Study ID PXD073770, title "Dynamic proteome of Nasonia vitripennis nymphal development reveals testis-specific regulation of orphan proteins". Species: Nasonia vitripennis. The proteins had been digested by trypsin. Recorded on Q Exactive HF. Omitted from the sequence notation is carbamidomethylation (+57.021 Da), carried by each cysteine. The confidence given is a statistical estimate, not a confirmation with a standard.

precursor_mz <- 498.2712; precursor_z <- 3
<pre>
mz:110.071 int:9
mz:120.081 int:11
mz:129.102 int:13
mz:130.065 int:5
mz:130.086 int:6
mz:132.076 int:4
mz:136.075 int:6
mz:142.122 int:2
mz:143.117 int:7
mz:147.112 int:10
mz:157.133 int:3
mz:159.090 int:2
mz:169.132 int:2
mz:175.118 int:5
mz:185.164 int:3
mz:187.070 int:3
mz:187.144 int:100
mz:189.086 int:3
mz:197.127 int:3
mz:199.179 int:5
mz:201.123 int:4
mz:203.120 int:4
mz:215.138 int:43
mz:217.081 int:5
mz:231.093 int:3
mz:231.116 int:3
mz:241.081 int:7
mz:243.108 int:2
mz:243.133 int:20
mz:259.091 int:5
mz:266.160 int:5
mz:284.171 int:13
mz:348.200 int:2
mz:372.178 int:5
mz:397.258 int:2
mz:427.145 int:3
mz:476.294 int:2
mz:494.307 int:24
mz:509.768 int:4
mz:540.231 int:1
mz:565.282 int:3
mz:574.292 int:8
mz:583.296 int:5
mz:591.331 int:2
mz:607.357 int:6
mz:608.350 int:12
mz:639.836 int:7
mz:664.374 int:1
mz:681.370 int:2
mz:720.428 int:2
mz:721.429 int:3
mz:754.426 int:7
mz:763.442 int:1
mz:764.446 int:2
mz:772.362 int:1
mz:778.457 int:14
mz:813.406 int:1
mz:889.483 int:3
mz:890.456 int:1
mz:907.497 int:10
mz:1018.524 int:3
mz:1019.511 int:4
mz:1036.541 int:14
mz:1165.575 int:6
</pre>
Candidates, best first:
1. TLIEEEGLNPLHK (99%)
PTMs: none
Monoisotopic mass: 1491.7933 Da
Explained intensity: 77%
Backbone bonds with an ion: 11 of 12
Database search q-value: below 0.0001
Taxon: Nasonia vitripennis
Observed mass: 1491.792 Da
Explained peaks:
y1 147.112
y2 284.171
y3 397.258
y4 494.307
y5 608.350
y6 721.429
y7 778.457
y8 907.497
y9 1036.541
y10 1165.575
y10^2 583.296
y11^2 639.836
b2 215.138
y1-H2O 129.102
y1-NH3 130.086
y2-H2O 266.160
y4-H2O 476.294
y8-H2O 889.483
y9-H2O 1018.524
y9-NH3 1019.511
y9-H2O^2 509.768
y10-H2O^2 574.292
b2-H2O 197.127
a2 187.144
EG internal 187.070
EE-H2O internal 241.081
IE internal 243.133
EE internal 259.091
PLH internal 348.200
IEE internal 372.178
imm. H 110.071